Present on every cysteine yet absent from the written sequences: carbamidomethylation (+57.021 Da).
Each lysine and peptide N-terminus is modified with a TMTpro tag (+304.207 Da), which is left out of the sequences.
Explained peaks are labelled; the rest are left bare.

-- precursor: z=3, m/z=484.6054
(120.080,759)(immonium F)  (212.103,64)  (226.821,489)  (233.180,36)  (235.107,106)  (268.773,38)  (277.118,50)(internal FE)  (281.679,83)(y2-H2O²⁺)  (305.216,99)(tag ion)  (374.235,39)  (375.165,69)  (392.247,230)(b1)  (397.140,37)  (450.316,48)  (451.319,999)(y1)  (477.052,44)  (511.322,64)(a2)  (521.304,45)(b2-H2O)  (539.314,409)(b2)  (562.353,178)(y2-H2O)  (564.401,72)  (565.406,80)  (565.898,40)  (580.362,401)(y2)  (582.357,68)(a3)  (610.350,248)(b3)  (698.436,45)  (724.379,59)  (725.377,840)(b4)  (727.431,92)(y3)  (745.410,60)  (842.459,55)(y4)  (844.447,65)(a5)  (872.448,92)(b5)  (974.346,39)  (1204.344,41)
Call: SFADFEK
Assignment confidence: 0.99
Other possibilities: none close
Matched intensity: 77%
Bonds covered: 6 of 6
Source protein: 3-hydroxy-3-methylglutaryl coenzyme A reductase (Bd1627, Q6MMK1)
Location: 125-131
Measured neutral mass: 1450.794 Da
Residues the ladder does not order: none

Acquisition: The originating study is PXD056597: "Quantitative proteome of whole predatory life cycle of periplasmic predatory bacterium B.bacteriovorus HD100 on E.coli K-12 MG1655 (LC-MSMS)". Sample source (organism): Bdellovibrio bacteriovorus HD100. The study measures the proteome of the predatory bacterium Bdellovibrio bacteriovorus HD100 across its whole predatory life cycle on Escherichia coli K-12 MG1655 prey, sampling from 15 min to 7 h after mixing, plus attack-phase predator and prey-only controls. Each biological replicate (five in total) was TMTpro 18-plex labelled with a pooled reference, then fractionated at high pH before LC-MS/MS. Protease: trypsin. Spectra from Orbitrap Fusion Lumos.